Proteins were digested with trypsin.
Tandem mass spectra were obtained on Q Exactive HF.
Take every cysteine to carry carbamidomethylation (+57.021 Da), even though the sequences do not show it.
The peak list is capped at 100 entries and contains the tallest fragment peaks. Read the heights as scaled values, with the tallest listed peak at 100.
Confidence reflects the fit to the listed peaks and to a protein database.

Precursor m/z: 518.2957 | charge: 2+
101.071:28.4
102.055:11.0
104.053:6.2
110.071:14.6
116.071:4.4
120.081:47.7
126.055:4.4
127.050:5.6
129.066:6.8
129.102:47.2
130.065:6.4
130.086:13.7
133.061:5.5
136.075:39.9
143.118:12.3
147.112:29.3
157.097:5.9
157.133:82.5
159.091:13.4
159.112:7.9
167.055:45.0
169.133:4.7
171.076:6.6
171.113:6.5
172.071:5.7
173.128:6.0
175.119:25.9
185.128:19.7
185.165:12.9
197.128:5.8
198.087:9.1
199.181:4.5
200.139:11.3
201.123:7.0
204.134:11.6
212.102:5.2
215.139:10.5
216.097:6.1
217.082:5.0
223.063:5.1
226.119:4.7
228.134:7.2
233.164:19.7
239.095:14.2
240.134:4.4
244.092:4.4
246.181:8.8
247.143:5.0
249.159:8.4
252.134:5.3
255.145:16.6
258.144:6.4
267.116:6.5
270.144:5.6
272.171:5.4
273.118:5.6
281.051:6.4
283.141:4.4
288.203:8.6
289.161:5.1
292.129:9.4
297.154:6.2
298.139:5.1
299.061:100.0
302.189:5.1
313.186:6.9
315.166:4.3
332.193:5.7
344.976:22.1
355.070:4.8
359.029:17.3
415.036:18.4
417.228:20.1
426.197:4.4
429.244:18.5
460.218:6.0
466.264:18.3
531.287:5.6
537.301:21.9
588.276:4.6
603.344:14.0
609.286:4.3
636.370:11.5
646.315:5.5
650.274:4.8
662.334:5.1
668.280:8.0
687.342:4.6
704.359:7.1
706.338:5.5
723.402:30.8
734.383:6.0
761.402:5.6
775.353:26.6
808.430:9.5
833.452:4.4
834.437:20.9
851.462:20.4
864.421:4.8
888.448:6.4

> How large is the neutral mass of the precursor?
(m/z − 1.00728) × 2 = 1034.577 Da.

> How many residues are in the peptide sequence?
Peptide length = 10 residues.

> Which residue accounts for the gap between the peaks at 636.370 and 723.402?
The step is 87.032; serine (S) has residue mass 87.032 and matches it.

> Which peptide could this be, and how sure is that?
#1 AIQSVAGYVK, confident

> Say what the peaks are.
{"y1": 147.112, "y2": 246.181, "y4": 466.264, "y5": 537.301, "y6": 636.370, "y7": 723.402, "y8": 851.462, "b2": 185.128, "b3": 313.186, "y1-H2O": 129.102, "y1-NH3": 130.086, "y8-H2O": 833.452, "y8-NH3": 834.437, "y8-H2O^2+": 417.228, "a2": 157.133, "internal VAG": 228.134, "internal SVA-H2O": 240.134, "internal SVA": 258.144, "internal AGY": 292.129, "internal QSV-H2O": 297.154, "internal QSV": 315.166, "Q immonium": 101.071, "Y immonium": 136.075}

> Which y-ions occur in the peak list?
y1, y2, y4, y5, y6, y7 and y8.

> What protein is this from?
Auxilin (LOC116302836, A0A6P8INY6, Actinia tenebrosa), residues 374 to 383.

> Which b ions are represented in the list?
b2 and b3.

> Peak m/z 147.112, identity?
Peak at m/z 147.112, assigned y1: the last residue (K), charge 1+.